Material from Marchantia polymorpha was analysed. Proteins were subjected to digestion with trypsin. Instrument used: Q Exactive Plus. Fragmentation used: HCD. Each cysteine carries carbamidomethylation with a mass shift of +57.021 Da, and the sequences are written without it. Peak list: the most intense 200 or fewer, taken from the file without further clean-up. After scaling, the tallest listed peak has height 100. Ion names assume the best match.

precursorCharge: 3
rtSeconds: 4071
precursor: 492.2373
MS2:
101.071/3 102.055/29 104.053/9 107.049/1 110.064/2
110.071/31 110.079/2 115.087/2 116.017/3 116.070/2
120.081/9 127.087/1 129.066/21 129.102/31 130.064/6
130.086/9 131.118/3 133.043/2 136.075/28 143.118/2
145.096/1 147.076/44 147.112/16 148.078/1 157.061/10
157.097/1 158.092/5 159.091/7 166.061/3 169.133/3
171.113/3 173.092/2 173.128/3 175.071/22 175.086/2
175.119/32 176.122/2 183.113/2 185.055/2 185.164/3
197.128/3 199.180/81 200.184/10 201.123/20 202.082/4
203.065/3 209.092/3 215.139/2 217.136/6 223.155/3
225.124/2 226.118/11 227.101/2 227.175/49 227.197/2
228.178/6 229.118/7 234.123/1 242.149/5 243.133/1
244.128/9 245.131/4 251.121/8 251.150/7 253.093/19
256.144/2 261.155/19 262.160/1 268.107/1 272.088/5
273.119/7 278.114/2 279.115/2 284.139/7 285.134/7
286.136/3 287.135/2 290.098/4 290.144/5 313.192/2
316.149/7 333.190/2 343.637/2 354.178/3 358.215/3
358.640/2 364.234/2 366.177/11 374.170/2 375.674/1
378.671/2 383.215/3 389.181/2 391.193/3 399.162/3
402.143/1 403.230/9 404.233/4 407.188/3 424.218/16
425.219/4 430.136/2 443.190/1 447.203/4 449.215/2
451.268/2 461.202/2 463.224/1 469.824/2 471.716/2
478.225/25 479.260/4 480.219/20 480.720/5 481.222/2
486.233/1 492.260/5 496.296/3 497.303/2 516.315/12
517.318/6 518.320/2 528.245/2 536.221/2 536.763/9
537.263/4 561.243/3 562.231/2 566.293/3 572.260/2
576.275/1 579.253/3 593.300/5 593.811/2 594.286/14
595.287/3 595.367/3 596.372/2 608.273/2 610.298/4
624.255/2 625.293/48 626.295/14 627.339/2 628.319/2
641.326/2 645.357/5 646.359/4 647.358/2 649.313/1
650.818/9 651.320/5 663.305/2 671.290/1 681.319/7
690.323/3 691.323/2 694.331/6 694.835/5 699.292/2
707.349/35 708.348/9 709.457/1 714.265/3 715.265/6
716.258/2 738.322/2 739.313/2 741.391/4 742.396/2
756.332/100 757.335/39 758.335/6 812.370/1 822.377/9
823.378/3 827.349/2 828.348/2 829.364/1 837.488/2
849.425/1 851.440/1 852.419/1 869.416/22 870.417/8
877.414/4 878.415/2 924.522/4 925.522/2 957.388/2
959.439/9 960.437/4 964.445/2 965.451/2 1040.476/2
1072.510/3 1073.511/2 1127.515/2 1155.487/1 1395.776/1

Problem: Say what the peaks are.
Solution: 110.07 -> imm(H); 129.10 -> y1-H2O+; 130.09 -> y1-NH3+; 136.08 -> imm(Y); 147.08 -> a2+; 147.11 -> y1+; 148.08 -> a2+ 13C; 157.06 -> b2-H2O+; 159.09 -> imm(W); 175.07 -> b2+; 244.13 -> y2-NH3+; 261.16 -> y2+; 262.16 -> y2+ 13C; 272.09 -> b3-H2O+; 290.10 -> b3+; 316.15 -> int. SDI; 354.18 -> y5++; 364.23 -> int. ILH; 366.18 -> int. LHD; 375.67 -> b7-H2O++; 407.19 -> y3-NH3+; 424.22 -> y3+; 425.22 -> y3+ 13C; 447.20 -> int. PWY; 463.22 -> y11+++; 479.26 -> int. DILH; 480.22 -> y7++; 480.72 -> y7++ 13C; 481.22 -> y7++ 13C2; 486.23 -> parent-H2O+++; 528.25 -> y8-NH3++; 536.22 -> int. HDPW; 536.76 -> y8++; 537.26 -> y8++ 13C; 561.24 -> int. PWYN; 562.23 -> int. DPWY; 593.30 -> y9++; 610.30 -> y4+; 650.82 -> y10++; 651.32 -> y10++ 13C; 690.32 -> y5-NH3+; 691.32 -> y5-NH3+ 13C; 694.33 -> y11++; 694.84 -> y11++ 13C; 707.35 -> y5+; 708.35 -> y5+ 13C; 822.38 -> y6+; 823.38 -> y6+ 13C; 959.44 -> y7+; 960.44 -> y7+ 13C; 1072.51 -> y8+; 1073.51 -> y8+ 13C

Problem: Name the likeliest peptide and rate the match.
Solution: SSDILHDPWYNK
Est. probability: 99%
Likely co-fragmented peptide: ILMFSTDR [z=2] - 175.12 -> y1+; 227.18 -> b2+; 290.14 -> y2+; 358.22 -> b3+; 391.19 -> y3+; 478.23 -> y4+; 625.29 -> y5+; 756.33 -> y6+; 869.42 -> y7+